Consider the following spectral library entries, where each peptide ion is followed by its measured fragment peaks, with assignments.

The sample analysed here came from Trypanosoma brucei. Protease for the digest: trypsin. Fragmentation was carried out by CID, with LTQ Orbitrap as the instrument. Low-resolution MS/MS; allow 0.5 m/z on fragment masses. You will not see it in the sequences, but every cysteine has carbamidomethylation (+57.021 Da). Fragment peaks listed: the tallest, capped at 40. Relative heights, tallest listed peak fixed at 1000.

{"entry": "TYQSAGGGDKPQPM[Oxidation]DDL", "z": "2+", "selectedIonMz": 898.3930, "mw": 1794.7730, "productMz": [393.02, 427.44, 484.60, 542.53, 545.27, 606.38, 630.19, 637.25, 647.21, 704.22, 713.74, 734.47, 760.94, 766.49, 768.54, 775.60, 801.59, 810.76, 831.59, 834.32, 837.26, 848.76, 852.36, 853.99, 865.80, 870.60, 877.40, 880.46, 882.75, 884.03, 959.58, 965.65, 1052.08, 1131.38, 1172.95, 1190.53, 1200.84, 1245.69, 1292.85, 1403.69], "y": [182, 119, 116, 171, 117, 628, 116, 204, 145, 190, 117, 183, 141, 984, 123, 149, 149, 193, 149, 182, 199, 265, 280, 271, 501, 129, 448, 858, 143, 236, 263, 295, 148, 117, 215, 1000, 136, 327, 150, 250], "ion": ["", "", "", "", "", "y(5)", "", "", "b(7)-H2O", "", "", "y(6)", "", "y(15)++", "", "b(15)++", "", "", "y(7)", "", "b(9)", "", "", "", "", "", "", "", "", "", "y(8)", "b(10)", "", "y(10)", "", "b(12)", "", "y(12)", "", "y(14)"]}
How sure: 99%

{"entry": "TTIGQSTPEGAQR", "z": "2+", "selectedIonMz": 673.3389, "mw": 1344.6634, "productMz": [431.35, 491.36, 495.21, 497.36, 507.15, 516.73, 539.19, 565.24, 567.44, 572.44, 573.44, 599.88, 613.44, 614.46, 615.39, 617.32, 627.45, 630.48, 635.21, 636.86, 643.49, 644.25, 645.43, 646.52, 653.23, 654.82, 655.52, 656.20, 657.44, 658.52, 661.27, 664.12, 665.00, 758.34, 810.24, 832.35, 845.48, 915.49, 973.74, 1030.68], "y": [50, 47, 35, 196, 39, 33, 127, 76, 147, 255, 33, 45, 46, 72, 98, 35, 58, 63, 71, 36, 40, 34, 48, 87, 87, 118, 471, 147, 1000, 51, 129, 401, 33, 83, 44, 35, 164, 37, 48, 121], "ion": ["y(4)", "", "", "", "", "", "", "", "", "y(11)++", "", "", "", "", "", "", "", "", "", "", "", "", "", "", "", "", "", "", "y(6)", "y(6) 13C", "", "parent-H2O++", "", "y(7)", "", "", "y(8)", "b(9)", "y(9)", "y(10)"]}
How sure: 99%